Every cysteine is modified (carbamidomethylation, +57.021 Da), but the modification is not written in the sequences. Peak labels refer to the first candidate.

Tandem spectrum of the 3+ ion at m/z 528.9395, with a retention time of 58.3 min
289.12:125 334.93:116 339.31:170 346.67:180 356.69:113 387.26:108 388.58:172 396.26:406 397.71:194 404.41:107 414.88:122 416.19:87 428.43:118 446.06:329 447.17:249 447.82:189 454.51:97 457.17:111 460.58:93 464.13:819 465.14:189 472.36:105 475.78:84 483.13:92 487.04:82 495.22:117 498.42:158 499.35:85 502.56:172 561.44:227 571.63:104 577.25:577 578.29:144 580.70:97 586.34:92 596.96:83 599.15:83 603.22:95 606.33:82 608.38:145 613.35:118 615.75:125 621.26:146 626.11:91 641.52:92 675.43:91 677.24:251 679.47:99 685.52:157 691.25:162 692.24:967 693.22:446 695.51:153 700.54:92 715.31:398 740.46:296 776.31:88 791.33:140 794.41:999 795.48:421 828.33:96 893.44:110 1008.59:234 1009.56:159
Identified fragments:
  464.13 y3 +T[Formyl]CR
  577.25 y4 +L
  692.24 y5 +D
  791.33 y6 +V
  396.26 y6^2
  446.06 y7^2 +V
  608.38 b6
  794.41 b8 +SV
  397.71 b8^2
  893.44 b9 +V
  1008.59 b10 +D
  561.44 b11^2 +L
  626.11 b12^2 +T[Formyl]
  465.14 y3 iso1
  578.29 y4 iso1
  693.22 y5 iso1
  795.48 b8 iso1
  1009.56 b10 iso1
Proposed sequence: VPTPNVSVVDLT[Formyl]CR - very likely, 90%
Molecular formula: C67H113N19O23S; Monoisotopic mass: 1583.7977 Da; Precursor neutral mass: 1583.797 Da; Order not fixed by the main ion series: V1-V6, C13-R14

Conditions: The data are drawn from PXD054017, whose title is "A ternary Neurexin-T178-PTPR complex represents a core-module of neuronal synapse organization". Species in the dataset: Mus musculus and Rattus norvegicus. Conditions of this sample: material: brain membrane fraction; treatment: affinity purification with anti-GBRG2; method: Orbitrap Elite, CID top10. Digestion enzyme: trypsin. Fragmentation type: CID. Fragment masses are of low resolution, good to about 0.5 m/z.